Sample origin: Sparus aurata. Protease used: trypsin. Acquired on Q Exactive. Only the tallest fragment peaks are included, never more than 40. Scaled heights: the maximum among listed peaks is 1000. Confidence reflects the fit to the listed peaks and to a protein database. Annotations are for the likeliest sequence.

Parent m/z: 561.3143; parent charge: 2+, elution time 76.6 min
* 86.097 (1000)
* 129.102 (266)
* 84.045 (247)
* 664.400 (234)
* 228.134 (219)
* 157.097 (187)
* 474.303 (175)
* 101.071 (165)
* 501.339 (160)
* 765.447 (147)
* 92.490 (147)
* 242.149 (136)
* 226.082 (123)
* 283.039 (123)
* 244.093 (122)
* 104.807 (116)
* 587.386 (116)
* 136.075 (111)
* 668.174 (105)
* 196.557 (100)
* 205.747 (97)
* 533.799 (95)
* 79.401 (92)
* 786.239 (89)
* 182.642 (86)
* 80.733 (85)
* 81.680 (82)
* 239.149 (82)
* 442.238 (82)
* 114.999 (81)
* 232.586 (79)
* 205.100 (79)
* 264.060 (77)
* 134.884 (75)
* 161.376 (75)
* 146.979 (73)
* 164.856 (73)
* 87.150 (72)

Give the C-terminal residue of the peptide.
K, that is, lysine.

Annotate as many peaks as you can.
imm L/I 86.097
y1-H2O 129.102
imm E-H2O 84.045
y5 664.400
imm Q 101.071
y4 501.339
y6 765.447
b2-H2O 226.082
b2 244.093
imm Y 136.075

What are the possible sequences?
ENLTYLQLK - high, 99%